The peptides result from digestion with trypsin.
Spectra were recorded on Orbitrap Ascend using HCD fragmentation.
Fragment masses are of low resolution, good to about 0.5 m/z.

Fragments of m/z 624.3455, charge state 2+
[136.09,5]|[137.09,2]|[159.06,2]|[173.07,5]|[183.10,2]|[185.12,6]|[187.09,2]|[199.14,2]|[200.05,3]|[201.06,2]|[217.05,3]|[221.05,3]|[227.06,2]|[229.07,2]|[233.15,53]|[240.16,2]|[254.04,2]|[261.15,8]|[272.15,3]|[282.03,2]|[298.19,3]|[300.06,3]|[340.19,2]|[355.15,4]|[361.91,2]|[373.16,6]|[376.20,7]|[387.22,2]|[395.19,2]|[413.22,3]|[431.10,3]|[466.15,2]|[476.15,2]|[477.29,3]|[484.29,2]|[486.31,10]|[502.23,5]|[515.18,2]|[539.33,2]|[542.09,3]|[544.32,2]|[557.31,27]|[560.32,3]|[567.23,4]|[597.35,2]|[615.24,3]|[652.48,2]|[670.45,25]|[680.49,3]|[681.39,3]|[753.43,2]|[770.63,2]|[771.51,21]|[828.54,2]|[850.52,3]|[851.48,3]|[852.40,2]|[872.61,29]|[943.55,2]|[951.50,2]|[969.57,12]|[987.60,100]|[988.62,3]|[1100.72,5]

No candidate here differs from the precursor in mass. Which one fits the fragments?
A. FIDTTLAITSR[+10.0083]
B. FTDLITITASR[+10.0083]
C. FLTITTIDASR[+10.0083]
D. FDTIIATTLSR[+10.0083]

FIDTTLAITSR[+10.0083], option A.

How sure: 0.99
Annotated peaks: 185.12 [y1], 233.15 [a2], 261.15 [b2], 272.15 [y2], 355.15 [y3-18], 373.16 [y3], 376.20 [b3], 477.29 [b4], 486.31 [y4], 539.33 [y5-18], 557.31 [y5], 560.32 [b5-18], 670.45 [y6], 753.43 [y7-18], 771.51 [y7], 872.61 [y8], 969.57 [y9-18], 987.60 [y9], 988.62 [y9 iso1], 1100.72 [y10]